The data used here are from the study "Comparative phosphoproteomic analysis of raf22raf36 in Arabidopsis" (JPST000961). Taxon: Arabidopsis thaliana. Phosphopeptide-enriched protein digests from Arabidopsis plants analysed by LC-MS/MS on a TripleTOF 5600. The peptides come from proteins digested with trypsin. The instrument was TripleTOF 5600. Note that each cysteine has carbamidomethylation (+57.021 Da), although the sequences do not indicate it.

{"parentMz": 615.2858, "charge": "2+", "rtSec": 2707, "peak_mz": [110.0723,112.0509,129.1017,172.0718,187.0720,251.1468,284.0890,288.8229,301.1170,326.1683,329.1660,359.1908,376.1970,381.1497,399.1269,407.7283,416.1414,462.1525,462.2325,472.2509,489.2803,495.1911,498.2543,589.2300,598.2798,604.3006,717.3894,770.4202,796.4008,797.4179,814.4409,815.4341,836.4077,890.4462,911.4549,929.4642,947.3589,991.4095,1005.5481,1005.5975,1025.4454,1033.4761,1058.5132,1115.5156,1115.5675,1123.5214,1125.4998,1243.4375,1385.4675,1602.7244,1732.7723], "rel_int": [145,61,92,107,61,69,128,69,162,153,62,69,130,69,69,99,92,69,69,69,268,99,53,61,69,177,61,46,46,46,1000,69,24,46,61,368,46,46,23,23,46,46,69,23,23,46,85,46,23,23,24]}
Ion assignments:
b2	172.07
int GE	187.07
b3-NH3	284.09
b3	301.12
y3	376.20
y7++	407.73
b4	416.14
y4-NH3	472.25
y4	489.28
b5-H2O	495.19
y5	604.30
y6	717.39
y7-NH3	797.42
y7	814.44
y8-H2O	911.45
y8	929.46
y9	1058.51
y10	1115.52
Match: NGEDPLDLSNR
Match probability: 0.90
Formula: C49H80N16O21; Precursor mass error: -9.2 ppm; Explained intensity: 61%; Bonds covered: 8 of 10; Order not shown by the fragments: S9-R11